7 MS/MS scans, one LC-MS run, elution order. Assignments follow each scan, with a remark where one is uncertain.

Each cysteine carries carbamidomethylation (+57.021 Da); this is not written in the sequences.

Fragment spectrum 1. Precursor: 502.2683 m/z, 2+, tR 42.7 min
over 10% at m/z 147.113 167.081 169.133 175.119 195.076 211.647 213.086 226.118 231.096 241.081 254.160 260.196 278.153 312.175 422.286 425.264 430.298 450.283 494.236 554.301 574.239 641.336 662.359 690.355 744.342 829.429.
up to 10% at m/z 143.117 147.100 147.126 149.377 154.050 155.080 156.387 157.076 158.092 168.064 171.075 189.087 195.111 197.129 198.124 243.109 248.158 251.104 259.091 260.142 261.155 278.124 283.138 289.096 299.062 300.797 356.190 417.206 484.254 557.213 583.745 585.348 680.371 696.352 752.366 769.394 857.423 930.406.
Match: no peptide assigned

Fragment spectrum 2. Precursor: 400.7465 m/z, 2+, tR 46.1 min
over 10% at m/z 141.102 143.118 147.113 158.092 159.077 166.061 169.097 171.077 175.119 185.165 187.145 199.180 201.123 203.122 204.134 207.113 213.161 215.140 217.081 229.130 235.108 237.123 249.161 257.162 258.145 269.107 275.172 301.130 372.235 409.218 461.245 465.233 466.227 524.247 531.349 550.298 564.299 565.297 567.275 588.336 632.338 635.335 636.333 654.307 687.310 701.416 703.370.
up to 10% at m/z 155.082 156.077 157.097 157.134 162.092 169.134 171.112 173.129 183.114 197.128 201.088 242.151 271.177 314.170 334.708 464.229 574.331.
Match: VLEAIQK
Estimated confidence: 60%
Fragment assignments: y1 +K (147.113), y2 +Q (275.172), y5 +EAI (588.336), y6 +L (701.416), b2 +VL (213.161), y2-H2O (257.162), y2-NH3 (258.145), a2 (185.165)

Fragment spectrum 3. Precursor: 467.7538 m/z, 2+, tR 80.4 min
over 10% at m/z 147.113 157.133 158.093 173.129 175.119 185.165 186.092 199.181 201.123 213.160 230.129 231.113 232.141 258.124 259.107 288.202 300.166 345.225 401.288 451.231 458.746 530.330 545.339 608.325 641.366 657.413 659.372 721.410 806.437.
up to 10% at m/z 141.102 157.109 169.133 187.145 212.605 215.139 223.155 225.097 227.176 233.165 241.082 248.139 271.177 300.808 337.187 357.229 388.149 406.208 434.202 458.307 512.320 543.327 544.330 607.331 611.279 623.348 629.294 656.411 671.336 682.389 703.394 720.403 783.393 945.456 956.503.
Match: QFEELLR
Estimated confidence: 98%
Calculated mass: 933.4920 Da
Mass error: +1.1 ppm
Explained intensity: 36%
Protein: Glutaredoxin-3 (Glrx3, Q9JLZ1)
Fragment assignments: y1 +R (175.119), y2 +L (288.202), y3 +L (401.288), y4 +E (530.330), y5 +E (659.372), y6 +F (806.437), y1-H2O (157.109), y1-NH3 (158.093), y2-NH3 (271.177), y4-H2O (512.320), y5-H2O (641.366), b2-H2O (258.124), b2-NH3 (259.107), b3-NH3 (388.149), b5-H2O (629.294), a2 (248.139), p-H2O²⁺ (458.746)

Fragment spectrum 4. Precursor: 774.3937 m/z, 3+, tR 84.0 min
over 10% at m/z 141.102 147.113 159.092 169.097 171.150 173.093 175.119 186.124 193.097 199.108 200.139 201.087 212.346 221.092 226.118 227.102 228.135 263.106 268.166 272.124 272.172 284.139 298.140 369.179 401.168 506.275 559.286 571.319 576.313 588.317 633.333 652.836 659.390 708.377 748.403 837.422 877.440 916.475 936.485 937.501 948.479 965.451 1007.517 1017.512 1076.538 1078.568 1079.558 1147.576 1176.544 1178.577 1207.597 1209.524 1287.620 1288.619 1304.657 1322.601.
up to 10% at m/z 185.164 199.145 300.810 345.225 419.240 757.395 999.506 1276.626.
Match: unassigned
Some peaks fit a peptide that may have been co-isolated: AEAEAQAEELSFPR (2+, m/z 774.37): y1 (175.119), b2 (201.087), b3 (272.124), y2 (272.172), b4 (401.168), y3 (419.240), y4 (506.275), y6 (748.403), y7 (877.440), y8 (948.479), y9 (1076.538), y10 (1147.576)

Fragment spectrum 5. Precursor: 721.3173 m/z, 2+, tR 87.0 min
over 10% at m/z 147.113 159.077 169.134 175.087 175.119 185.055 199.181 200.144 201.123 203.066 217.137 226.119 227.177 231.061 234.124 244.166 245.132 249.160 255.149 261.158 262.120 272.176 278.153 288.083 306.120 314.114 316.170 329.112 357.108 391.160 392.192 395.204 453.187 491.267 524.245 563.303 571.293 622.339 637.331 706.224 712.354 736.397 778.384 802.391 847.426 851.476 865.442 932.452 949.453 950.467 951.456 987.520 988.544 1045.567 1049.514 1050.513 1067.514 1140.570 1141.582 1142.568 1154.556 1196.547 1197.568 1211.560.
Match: unassigned

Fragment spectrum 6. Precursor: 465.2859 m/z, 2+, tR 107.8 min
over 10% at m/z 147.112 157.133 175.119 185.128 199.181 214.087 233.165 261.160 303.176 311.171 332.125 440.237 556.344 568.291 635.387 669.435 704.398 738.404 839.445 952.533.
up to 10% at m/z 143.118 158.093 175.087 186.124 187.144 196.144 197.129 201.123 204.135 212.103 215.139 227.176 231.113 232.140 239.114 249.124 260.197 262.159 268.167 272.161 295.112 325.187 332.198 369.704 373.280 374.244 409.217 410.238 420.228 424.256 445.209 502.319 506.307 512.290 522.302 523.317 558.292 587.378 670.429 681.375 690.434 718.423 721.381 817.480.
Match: ALSAKRQR
Estimated confidence: 50%
Fragment assignments: y1 +R (175.119), y2 +Q (303.176), y4 +KR (587.378), b2 +AL (185.128), b3 +S (272.161), y1-NH3 (158.093), b4-H2O (325.187), a2 (157.133)
Apparently also in the isolation window: LFIALTGLQHAGR (3+, m/z 466.27): y2 (232.140), b2 (261.160), b3 (374.244), y4 (440.237), y5 (568.291), y6 (681.375), y7 (738.404), y8 (839.445), y9 (952.533)

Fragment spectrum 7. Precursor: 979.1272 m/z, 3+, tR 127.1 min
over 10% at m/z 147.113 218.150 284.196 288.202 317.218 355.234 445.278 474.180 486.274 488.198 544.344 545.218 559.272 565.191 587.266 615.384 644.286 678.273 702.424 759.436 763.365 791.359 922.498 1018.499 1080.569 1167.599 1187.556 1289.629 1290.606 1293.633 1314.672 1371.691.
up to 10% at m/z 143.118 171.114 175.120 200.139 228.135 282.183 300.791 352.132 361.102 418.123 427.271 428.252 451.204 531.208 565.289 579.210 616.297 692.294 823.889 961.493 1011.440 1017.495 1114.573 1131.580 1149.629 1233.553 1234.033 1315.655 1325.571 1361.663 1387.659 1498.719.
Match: no confident match

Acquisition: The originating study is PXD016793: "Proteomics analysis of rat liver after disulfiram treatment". Species of origin: Rattus norvegicus. Conditions of this sample: strain: Sprague-Dawley; material: liver; treatment: disulfiram; dose: 100 mg/kg body weight; medium: standard diet; time: 12 weeks. Digestion: trypsin. MS instrument: Q Exactive | fragmentation: HCD.